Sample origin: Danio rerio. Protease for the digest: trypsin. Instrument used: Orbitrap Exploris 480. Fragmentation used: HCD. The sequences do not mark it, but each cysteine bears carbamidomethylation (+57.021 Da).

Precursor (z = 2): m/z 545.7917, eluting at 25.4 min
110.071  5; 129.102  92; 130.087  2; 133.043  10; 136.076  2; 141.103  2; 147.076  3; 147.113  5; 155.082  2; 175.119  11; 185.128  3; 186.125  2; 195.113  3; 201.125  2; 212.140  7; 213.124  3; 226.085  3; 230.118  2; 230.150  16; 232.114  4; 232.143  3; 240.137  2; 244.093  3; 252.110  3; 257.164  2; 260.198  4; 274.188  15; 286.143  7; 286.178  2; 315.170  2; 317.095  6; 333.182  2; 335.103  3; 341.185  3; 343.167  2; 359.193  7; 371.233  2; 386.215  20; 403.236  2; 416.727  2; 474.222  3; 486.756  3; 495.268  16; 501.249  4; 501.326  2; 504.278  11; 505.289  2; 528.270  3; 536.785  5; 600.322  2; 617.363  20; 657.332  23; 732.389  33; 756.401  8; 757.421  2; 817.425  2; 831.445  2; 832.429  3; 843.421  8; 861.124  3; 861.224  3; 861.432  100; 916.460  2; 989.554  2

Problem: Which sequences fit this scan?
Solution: TKEDLTEVR, high

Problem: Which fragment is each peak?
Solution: 861.432 y7, 732.389 y6, 617.363 y5, 230.150 b2, 495.268 y8++, 274.188 y2, 175.119 y1, 504.278 y4, 843.421 y7-H2O, 359.193 b3, 212.140 b2-H2O, 536.785 prec-H2O++, 486.756 y8-NH3++, 474.222 b4, 341.185 b3-H2O, 213.124 b2-NH3, 916.460 b8, 257.164 y2-NH3

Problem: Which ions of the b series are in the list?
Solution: b2, b3, b4 and b8.

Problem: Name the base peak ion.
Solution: For m/z 861.432, the assignment is y7: the last 7 residues (EDLTEVR), charge 1+.

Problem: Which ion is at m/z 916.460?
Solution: What appears at m/z 916.460 is b8, namely the first 8 residues (TKEDLTEV), charge 1+.

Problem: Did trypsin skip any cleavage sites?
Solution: Number missed: 1, directly after K2.